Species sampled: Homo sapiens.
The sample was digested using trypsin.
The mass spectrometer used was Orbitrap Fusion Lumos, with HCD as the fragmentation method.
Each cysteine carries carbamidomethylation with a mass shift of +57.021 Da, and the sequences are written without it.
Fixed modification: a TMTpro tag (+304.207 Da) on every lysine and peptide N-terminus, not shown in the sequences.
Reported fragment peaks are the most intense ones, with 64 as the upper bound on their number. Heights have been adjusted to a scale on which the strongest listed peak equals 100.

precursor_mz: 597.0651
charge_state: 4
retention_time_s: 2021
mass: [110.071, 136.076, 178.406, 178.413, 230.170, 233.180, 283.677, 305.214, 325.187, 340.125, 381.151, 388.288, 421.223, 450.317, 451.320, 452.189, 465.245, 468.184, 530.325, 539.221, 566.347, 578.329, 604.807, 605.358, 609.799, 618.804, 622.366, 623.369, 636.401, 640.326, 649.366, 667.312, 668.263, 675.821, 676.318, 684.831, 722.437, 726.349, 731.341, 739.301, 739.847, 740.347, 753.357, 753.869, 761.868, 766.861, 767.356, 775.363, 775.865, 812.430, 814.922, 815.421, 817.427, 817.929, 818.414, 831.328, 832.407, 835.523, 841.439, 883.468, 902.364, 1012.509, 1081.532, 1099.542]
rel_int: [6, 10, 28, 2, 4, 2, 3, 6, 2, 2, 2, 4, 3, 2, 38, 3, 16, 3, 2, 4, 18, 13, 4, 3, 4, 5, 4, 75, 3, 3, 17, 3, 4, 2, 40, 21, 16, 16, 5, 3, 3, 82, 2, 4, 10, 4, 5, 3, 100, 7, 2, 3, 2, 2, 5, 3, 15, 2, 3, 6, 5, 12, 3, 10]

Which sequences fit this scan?
  CIAYAESHDQALVGDK 99%

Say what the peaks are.
110.071: immonium H; 136.076: immonium Y; 283.677: y2^2; 305.214: intact tag; 340.125: int(SHD); 381.151: int(HDQ); 451.320: y1; 452.189: int(HDQA); 465.245: b1; 468.184: int(SHDQ); 566.347: y2; 578.329: b2; 605.358: y3-18; 609.799: b8-18^2; 618.804: b8^2; 623.369: y3; 649.366: b3; 667.312: b9-18^2; 676.318: b9^2; 722.437: y4; 731.341: b10-18^2; 740.347: b10^2; 766.861: b11-18^2; 767.356: b11-17^2; 775.865: b11^2; 812.430: b4; 832.407: b12^2; 835.523: y5; 883.468: b5; 1012.509: b6; 1081.532: b7-18; 1099.542: b7

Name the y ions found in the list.
y1, y2, y3, y4 and y5.

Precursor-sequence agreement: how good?
Error in ppm: +0.9 (calculated m/z 597.0646).